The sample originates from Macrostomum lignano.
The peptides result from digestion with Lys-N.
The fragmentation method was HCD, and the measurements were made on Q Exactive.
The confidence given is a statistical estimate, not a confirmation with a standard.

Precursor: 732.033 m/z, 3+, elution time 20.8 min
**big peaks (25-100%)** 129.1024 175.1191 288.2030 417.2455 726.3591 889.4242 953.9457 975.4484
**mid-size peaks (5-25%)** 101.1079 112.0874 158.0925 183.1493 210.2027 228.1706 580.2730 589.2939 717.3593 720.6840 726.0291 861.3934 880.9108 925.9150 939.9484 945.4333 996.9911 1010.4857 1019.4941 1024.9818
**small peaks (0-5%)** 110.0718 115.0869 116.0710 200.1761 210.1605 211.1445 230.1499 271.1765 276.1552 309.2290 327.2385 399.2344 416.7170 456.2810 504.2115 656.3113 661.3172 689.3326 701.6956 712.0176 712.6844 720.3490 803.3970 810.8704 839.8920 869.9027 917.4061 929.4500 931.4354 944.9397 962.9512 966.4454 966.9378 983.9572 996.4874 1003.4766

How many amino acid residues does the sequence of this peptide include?
18 residues in total.

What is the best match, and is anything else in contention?
#1 KVVETC(+57.02)RNNFNSRGDELR 99%

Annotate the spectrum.
101.1079 (a(1)), 112.0874 (immonium R-NH3), 158.0925 (y(1)-NH3), 175.1191 (y(1)), 200.1761 (a(2)), 210.1605 (b(2)-H2O), 211.1445 (b(2)-NH3), 228.1706 (b(2)), 271.1765 (y(2)-NH3), 288.2030 (y(2)), 309.2290 (b(3)-H2O), 327.2385 (b(3)), 399.2344 (y(3)-H2O), 416.7170 (y(7)++), 417.2455 (y(3)), 456.2810 (b(4)), 589.2939 (y(5)), 656.3113 (y(16)+++), 661.3172 (y(11)++), 689.3326 (y(17)+++), 717.3593 (b(6)), 726.0291 (prec-H2O+++), 726.3591 (prec-NH3+++), 803.3970 (b(13)++), 810.8704 (y(13)-NH3++), 861.3934 (y(14)-NH3++), 869.9027 (y(14)++), 880.9108 (b(15)-NH3++), 889.4242 (b(15)++), 925.9150 (y(15)-NH3++), 929.4500 (y(8)-NH3), 944.9397 (b(16)-H2O++), 945.4333 (b(16)-NH3++), 953.9457 (b(16)++), 975.4484 (y(16)-NH3++), 983.9572 (y(16)++), 1010.4857 (b(17)++), 1024.9818 (y(17)-NH3++)